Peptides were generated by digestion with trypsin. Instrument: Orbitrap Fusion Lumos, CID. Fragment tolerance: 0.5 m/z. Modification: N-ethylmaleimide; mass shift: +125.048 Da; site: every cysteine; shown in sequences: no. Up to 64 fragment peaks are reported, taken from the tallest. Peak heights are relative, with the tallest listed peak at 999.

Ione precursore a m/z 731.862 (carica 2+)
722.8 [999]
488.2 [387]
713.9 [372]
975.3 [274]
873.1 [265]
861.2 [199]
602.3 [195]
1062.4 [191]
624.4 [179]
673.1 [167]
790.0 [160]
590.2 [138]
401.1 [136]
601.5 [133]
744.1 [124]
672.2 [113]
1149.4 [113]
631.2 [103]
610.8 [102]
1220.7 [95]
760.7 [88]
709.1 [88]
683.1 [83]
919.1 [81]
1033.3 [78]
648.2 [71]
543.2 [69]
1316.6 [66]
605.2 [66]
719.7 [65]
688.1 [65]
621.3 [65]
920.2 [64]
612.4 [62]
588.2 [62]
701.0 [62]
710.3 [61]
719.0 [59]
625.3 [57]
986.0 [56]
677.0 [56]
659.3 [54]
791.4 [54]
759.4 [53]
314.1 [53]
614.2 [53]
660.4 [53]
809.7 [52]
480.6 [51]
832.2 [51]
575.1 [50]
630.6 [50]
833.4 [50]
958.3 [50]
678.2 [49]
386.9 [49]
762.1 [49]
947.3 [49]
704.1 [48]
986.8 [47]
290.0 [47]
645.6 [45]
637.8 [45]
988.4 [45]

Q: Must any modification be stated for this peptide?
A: No, there is none to report.

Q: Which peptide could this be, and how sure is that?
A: DVVYIEAANSPER 99%

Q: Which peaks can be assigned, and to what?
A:
b3	314.1
y3	401.1
y4	488.2
y10++	575.1
b5	590.2
y5	602.3
y6	673.1
p-H2O++	722.8
y7	744.1
b8	861.2
y8	873.1
b9-NH3	958.3
b9	975.3
b10	1062.4
y10	1149.4